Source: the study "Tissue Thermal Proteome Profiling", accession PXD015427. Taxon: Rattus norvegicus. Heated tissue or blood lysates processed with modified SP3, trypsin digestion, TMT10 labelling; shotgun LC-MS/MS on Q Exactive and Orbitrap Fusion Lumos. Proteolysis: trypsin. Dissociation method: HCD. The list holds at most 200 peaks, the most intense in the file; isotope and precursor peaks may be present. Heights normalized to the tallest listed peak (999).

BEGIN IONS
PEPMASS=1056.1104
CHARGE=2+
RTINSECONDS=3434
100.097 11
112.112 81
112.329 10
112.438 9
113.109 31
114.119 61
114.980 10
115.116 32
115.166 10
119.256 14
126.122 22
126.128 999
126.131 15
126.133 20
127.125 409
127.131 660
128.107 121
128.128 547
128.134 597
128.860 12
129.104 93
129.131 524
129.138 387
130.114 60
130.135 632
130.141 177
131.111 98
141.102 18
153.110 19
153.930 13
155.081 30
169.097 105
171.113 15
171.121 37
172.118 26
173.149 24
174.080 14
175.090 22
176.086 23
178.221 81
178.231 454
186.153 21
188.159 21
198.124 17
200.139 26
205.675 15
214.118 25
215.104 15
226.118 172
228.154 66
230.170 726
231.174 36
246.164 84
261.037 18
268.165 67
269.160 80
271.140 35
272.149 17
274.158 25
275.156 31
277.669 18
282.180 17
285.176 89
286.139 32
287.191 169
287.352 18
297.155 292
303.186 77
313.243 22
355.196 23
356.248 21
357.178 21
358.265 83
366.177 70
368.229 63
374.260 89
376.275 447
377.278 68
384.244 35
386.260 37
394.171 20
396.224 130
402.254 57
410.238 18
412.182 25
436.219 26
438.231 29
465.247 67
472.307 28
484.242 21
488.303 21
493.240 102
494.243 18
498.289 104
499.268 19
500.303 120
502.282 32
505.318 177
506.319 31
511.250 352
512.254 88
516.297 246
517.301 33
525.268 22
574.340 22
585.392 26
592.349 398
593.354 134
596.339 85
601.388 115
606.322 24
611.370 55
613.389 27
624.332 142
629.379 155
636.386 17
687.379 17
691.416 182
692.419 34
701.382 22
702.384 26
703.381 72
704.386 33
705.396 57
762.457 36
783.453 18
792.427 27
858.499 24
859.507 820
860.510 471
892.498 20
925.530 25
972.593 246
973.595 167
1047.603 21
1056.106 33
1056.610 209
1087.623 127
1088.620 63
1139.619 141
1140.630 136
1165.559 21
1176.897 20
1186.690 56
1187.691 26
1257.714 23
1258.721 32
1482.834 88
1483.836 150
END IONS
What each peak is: no ion series assigned
Hits: not identified
Observed mass: 2110.206 Da